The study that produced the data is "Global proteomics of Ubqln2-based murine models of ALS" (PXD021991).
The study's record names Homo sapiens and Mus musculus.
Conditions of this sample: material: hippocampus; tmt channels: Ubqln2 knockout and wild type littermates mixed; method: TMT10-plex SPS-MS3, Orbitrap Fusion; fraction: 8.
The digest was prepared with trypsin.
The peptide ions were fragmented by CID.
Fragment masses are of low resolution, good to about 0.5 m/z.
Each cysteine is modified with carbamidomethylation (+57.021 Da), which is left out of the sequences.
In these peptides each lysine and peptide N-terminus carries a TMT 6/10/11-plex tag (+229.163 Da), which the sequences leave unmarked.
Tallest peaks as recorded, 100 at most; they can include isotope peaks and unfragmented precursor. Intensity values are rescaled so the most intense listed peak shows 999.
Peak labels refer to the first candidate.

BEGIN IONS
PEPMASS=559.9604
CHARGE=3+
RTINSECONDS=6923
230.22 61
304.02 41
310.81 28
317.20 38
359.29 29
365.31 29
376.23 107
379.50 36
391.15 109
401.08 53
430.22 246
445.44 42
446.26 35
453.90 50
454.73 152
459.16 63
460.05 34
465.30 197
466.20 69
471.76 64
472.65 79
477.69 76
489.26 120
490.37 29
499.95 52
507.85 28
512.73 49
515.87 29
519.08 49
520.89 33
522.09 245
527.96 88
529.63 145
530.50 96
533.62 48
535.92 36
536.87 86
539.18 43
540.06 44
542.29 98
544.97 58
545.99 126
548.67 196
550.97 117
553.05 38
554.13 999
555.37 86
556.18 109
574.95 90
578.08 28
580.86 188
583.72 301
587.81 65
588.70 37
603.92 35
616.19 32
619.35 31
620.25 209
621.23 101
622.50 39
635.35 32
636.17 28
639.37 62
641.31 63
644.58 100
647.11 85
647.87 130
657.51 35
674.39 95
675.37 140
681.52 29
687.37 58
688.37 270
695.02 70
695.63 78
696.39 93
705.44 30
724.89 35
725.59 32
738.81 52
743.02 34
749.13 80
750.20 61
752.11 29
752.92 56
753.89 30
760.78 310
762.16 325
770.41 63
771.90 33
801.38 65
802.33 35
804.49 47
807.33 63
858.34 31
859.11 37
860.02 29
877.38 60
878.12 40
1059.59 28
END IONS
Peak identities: 391.15 [y3], 430.22 [b6^2 or y8-H2O^2], 465.30 [b7^2], 529.63 [b8^2], 554.13 [p-H2O^3], 620.25 [y5], 621.23 [y5 iso1], 644.58 [b10^2], 675.37 [y12^2], 688.37 [b4], 801.38 [b5], 802.33 [b5 iso1], 877.38 [y8]
Candidates:
#1 VDMLLGAETQSER | very high
Calculated monoisotopic mass: 1676.8606 Da; Mass error: -0.7 ppm; Explained intensity: 30%; Bonds covered: 6 of 12; Protein: Rho guanine nucleotide exchange factor 26 (Arhgef26, D3YYY8); Protein positions: 756-768; Residues the ladder does not order: D2-L4, G6-A7, T9-Q10, S11-R13